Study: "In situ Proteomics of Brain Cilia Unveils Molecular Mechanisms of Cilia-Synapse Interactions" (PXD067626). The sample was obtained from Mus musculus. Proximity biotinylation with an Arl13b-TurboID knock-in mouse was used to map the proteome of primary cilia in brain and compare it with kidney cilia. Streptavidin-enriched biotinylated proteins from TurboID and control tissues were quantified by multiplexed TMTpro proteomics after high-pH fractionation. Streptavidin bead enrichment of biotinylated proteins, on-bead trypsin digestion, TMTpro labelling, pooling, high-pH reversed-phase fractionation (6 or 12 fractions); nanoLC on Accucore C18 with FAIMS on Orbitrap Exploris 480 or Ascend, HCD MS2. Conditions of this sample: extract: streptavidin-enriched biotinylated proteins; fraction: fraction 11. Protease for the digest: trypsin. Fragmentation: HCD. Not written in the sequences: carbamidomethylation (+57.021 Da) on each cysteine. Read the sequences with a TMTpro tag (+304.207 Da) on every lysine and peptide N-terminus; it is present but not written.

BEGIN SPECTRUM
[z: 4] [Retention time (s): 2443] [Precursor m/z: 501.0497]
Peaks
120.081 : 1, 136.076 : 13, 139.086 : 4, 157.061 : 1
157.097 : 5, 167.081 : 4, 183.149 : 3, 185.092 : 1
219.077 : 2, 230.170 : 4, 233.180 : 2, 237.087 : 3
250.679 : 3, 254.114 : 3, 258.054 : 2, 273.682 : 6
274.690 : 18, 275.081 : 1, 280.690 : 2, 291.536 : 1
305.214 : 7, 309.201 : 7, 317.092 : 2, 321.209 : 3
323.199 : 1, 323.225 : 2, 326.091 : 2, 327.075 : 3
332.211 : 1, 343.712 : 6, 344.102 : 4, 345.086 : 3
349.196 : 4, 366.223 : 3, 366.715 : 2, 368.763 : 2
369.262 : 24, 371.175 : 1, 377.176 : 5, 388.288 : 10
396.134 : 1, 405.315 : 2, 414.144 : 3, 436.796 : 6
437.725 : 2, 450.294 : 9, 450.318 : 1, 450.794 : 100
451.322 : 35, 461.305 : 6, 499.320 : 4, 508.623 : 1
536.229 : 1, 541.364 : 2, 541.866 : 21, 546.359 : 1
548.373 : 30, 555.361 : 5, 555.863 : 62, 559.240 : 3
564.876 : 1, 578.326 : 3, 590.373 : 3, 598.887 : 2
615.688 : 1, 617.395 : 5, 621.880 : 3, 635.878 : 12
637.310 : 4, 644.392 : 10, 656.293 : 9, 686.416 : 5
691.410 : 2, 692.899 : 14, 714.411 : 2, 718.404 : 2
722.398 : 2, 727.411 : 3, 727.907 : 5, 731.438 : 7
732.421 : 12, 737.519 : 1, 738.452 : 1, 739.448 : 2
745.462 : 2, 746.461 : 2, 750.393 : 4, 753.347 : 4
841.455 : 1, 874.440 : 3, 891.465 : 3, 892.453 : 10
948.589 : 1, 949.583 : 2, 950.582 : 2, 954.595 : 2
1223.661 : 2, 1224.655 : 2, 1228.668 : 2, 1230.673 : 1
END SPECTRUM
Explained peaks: y1 at 451.322; y2 at 548.373; y2^2 at 274.690; y3 at 617.395; y3^2 at 309.201; y4 at 731.438; y4^2 at 366.223; y5 at 891.465; b1 at 737.519; b1^2 at 369.262; b2^2 at 450.794; b3^2 at 499.320; b4^2 at 555.863; b5^2 at 635.878; b6^2 at 692.899; b7^2 at 727.411; y4-NH3 at 714.411; y5-NH3 at 874.440; y5-NH3^2 at 437.725; b7-H2O^2 at 718.404; S(-18.01)P-CO internal at 139.086; S(-18.01)P internal at 167.081; CN internal at 275.081; CNS(-18.01)-H2O internal at 326.091; CNS(-18.01) internal at 344.102; PIC internal at 371.175; immonium Y at 136.076; intact tag at 305.214; b7^2+i at 727.907
Putative peptide: KYPICNS(-18.01)PK
Assignment confidence: fairly high
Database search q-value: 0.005